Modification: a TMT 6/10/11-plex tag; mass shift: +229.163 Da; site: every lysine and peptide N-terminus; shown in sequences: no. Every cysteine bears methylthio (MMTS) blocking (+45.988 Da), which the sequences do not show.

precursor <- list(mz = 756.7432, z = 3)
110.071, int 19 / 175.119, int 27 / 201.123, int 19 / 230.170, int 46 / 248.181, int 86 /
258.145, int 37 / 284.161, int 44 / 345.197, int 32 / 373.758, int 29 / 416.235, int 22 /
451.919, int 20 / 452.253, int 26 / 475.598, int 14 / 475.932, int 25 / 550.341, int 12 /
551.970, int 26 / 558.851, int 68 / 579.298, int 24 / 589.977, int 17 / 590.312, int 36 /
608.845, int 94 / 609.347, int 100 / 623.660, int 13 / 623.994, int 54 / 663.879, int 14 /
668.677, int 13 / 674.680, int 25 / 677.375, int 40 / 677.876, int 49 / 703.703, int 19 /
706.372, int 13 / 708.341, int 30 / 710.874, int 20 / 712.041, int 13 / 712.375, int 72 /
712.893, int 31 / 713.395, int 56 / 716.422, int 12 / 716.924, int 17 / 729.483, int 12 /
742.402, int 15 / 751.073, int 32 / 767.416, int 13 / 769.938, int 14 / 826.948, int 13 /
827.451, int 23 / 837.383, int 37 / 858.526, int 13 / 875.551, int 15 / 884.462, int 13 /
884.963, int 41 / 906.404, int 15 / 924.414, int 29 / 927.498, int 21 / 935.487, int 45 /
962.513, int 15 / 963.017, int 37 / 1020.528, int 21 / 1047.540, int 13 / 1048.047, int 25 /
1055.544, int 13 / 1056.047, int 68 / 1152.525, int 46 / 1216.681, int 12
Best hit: N(deam)AYEESLDQLETLKR
Chance of being right: 0.99
Modified residues: deamidation on N1
Molecular formula: C93[13C]8H164N22[15N]2O34
Calculated mass: 2267.2051 Da
Precursor error: +1.2 ppm
Bonds covered: 10 of 14
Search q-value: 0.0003
Order not shown by the fragments: L7-D8, Q9-L10, T12-K14
Fragment ions: y1 = 175.119, cleaved tag = 230.170, b1 = 345.197, y4 2+ = 373.758, b2 = 416.235, y7-NH3 2+ = 550.341, y7 2+ = 558.851, b3 = 579.298, b4 = 708.341, y10 2+ = 716.422, y10 2+ iso1 = 716.924, y4-NH3 = 729.483, p-NH3 3+ = 751.073, b5 = 837.383, y5-NH3 = 858.526, y5 = 875.551, b6-H2O = 906.404, b6 = 924.414, y14 2+ = 962.513, b8 = 1152.525

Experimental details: The sample was obtained from Mus musculus. Conditions of this sample: strain: C57BL/6J; material: quadriceps muscle; extract: TiO2 phosphopeptide enrichment (acetyl-lysine flow-through); sex: male; mixed groups: young, aged, aged + Corylin, pooled reference. Digested with trypsin. The spectra were recorded on Orbitrap Fusion Lumos.